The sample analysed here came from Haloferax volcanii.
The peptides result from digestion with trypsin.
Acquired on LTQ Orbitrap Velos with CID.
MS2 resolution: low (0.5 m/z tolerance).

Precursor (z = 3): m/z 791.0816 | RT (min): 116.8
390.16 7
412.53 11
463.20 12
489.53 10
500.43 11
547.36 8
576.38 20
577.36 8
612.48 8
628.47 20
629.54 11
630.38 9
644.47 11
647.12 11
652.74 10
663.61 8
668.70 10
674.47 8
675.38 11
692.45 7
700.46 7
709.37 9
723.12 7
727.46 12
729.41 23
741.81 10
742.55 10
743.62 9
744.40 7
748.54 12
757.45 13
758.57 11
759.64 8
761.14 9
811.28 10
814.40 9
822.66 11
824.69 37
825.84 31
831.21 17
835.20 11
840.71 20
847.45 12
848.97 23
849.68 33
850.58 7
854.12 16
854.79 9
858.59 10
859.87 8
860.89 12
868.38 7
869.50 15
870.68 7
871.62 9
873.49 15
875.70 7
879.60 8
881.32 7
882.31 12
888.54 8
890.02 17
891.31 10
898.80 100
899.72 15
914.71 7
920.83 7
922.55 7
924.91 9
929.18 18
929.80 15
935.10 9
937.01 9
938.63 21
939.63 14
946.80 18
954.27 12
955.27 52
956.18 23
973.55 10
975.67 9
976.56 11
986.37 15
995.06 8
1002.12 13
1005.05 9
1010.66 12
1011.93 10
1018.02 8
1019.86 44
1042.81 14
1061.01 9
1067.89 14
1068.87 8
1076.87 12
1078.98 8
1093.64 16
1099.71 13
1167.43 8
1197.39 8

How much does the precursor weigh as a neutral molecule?
By the relation M = (m/z − 1.00728) × 3, M is 2370.223 Da.

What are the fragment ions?
y15++ 898.80
y16++ 955.27
y17++ 1019.86
y7+ 824.69
y14++ 848.97
y8+ 938.63
b5+ 576.38
y5+ 628.47
b17++ 986.37
y8+ iso1 939.63
b18++ 1042.81
b4+ 463.20
y12++ or y6+ 727.46
b6+ 675.38
y4+ 500.43
y5+ iso1 629.54
b5+ iso1 577.36

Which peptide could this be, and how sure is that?
- DAFEIVNERTEENPVQVLIR - firm

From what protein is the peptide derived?
Small ribosomal subunit protein uS7 (rps7, A0A8T5C136), residues 95 to 114.

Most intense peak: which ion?
The ion y15++ accounts for m/z 898.80: the last 15 residues (VNERTEENPVQVLIR), charge 2+.